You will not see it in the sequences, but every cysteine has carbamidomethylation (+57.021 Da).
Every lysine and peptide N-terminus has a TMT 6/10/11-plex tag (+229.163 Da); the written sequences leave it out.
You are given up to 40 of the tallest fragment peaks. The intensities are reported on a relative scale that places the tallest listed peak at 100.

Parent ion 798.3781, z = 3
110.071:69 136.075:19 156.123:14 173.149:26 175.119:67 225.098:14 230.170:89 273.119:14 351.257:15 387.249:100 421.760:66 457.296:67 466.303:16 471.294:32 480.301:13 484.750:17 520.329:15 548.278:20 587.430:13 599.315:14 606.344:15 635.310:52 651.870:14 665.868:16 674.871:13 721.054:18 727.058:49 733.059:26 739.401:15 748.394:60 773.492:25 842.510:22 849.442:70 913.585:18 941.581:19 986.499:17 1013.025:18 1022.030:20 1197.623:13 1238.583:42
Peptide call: KADS[+79.9663]VSS[+79.9663]NHTLSSNATR
Confidence: more likely than not, 70%
Not ruled out: KADS[+79.9663]VS[+79.9663]SNHTLSSNATR [less likely, 25%]
Precursor neutral mass: 2392.112 Da
Annotation (best match): {"175.119": "y1", "548.278": "y5", "635.310": "y6", "748.394": "y7", "849.442": "y8", "986.499": "y9", "587.430": "b1", "773.492": "b3", "387.249": "b3++", "484.750": "y9-H2O++", "842.510": "b4-H3PO4", "421.760": "b4-H3PO4++", "941.581": "b5-H3PO4", "471.294": "b5-H3PO4++", "273.119": "int(SNA)", "110.071": "H immonium", "230.170": "intact tag"}

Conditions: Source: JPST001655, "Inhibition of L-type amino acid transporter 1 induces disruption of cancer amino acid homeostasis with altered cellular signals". Taxonomy: Homo sapiens. Recorded for this sample: material: biliary tract cancer cells; strain: KKU-100; time: 15 min; extract: Fe(III)-IMAC phosphopeptide enrichment. Cleaved with trypsin. Run on Q Exactive.